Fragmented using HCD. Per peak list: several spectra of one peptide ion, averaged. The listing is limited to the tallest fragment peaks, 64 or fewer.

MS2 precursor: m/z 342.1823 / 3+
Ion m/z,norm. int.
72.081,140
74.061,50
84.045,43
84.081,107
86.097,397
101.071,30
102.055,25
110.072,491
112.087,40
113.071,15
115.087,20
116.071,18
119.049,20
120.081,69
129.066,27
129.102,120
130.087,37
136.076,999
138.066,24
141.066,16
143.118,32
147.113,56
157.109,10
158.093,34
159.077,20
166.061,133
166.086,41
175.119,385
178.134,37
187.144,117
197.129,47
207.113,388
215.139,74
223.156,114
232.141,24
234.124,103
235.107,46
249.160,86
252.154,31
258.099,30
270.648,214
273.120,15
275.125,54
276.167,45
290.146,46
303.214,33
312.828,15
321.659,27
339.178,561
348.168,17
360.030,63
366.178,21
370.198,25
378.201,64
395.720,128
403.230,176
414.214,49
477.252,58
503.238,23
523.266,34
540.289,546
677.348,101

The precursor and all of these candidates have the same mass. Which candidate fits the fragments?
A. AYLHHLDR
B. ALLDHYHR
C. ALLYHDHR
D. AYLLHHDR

AYLHHLDR, choice A. Matched b and y ions by option: 10 for A, 2 for B, 2 for C and 7 for D.

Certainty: 99%
Peak assignments:
86.097 → immonium L/I
110.072 → immonium H
112.087 → immonium R-NH3
136.076 → immonium Y
157.109 → y1-H2O
158.093 → y1-NH3
175.119 → y1
207.113 → a2
234.124 → b4-H2O^2+
235.107 → b2
270.648 → y4^2+
273.120 → y2-NH3
275.125 → HH internal
290.146 → y2
339.178 → y5^2+
366.178 → HLD internal
395.720 → y6^2+
403.230 → y3
414.214 → YLH internal
477.252 → y7^2+
503.238 → HHLD internal
523.266 → y4-NH3
540.289 → y4
677.348 → y5